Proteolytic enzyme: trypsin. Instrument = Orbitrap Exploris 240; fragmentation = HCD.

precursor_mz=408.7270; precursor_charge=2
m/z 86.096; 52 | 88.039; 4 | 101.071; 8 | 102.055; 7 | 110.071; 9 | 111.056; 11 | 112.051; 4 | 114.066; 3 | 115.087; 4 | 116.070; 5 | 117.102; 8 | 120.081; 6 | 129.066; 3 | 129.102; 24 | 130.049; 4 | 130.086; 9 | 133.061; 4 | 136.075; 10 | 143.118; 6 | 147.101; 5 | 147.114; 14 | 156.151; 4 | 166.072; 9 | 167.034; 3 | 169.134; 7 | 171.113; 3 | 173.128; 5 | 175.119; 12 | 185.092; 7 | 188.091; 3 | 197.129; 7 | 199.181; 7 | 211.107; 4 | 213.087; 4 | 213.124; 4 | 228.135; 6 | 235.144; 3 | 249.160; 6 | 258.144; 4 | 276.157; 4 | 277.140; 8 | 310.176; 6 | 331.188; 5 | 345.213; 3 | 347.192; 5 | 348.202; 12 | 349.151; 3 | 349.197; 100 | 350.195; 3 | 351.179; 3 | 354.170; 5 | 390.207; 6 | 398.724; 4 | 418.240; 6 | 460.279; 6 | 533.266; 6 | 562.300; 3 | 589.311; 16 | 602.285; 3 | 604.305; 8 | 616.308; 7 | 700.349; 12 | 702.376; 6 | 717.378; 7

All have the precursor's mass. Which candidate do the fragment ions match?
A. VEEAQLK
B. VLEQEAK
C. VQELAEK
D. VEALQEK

C. The number of matched b and y ions is 2 for A, 4 for B, 7 for C and 3 for D.

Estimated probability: 0.99
What each peak is: 147.11 [y1]; 276.16 [y2]; 347.19 [y3]; 460.28 [y4]; 589.31 [y5]; 717.38 [y6]; 228.14 [b2]; 129.10 [y1-H2O]; 130.09 [y1-NH3]; 258.14 [y2-H2O]; 700.35 [y6-NH3]; 211.11 [b2-NH3]; 86.10 [imm(L/I)]; 101.07 [imm(Q)]; 102.06 [imm(E)]